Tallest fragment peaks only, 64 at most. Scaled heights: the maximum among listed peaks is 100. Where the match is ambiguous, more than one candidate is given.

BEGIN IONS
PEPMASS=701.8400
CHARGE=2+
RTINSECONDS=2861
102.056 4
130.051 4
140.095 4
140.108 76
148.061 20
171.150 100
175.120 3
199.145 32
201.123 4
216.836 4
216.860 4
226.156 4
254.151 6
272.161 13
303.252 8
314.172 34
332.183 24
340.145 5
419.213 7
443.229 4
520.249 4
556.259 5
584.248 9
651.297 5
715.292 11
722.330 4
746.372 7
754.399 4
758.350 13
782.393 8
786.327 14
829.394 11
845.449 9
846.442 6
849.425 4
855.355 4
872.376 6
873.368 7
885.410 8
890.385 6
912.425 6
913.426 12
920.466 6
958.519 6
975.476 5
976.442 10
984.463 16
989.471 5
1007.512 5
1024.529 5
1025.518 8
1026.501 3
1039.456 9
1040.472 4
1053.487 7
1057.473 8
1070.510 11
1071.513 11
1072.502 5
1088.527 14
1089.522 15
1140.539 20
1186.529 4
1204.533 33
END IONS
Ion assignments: 171.150 is a2, 314.172 is b3, 1204.533 is y10, 199.145 is b2, 332.183 is y2, 1140.539 is y10-CH4SO, 148.061 is y1, 984.463 is b9, 1089.522 is y9, 758.350 is y6, 272.161 is int. SK[Propionyl], 913.426 is b8, 1071.513 is b10, 829.394 is y7, 782.393 is b7, 1025.518 is y9-CH4SO, 419.213 is y3, 1053.487 is b10-H2O, 912.425 is y8-CH4SO, 920.466 is b9-CH4SO, 254.151 is int. SK[Propionyl]-H2O, 340.145 is int. AHM, 130.051 is y1-H2O, 102.056 is imm. E, 754.399 is a7, 1186.529 is y10-H2O
Peptide call: VVDLM[Oxidation]AHMASK[Propionyl]E [90%]
Explained intensity: 58%
Cleavages seen: 9 of 11
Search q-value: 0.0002
Protein: Glyceraldehyde-3-phosphate dehydrogenase (GAPDH, P04406)
Residues: 324-335
Precursor neutral mass: 1401.665 Da

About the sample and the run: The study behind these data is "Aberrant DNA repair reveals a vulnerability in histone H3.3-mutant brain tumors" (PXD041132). The sample originates from Homo sapiens. Recorded for this sample: strain: U2OS; material: cells (histone gel bands from total extract). The proteins had been digested by trypsin. The fragmentation method was HCD, and the measurements were made on Q Exactive HF.